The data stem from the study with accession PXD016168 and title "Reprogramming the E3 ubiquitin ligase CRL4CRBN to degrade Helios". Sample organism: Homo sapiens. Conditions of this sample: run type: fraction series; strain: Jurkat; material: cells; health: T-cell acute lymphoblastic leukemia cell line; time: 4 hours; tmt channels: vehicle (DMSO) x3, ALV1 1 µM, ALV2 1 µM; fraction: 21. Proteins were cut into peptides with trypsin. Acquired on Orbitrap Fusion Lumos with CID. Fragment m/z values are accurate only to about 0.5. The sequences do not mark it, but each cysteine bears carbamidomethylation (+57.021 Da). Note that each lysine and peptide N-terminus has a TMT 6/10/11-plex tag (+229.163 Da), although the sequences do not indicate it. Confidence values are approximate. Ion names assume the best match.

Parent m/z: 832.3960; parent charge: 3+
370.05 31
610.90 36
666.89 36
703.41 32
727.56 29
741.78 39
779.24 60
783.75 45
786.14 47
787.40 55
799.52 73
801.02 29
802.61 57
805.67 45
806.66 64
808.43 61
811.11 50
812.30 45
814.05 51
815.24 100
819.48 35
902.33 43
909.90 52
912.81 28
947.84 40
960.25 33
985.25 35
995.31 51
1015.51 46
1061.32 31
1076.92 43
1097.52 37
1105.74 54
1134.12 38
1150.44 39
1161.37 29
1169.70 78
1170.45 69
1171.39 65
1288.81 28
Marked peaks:
y25^2+ 995.31
y26^2+ +Y 1076.92
b13^2+ 610.90
b16^2+ +GGF 741.78
b22^2+ 947.84
y22^2+ or b21-18^2+ 909.90
y13 or b27^2+ 1161.37
Top hit: GGYGGGGSGGGGR(me)GGFPSGGGGGGGQQR - 30%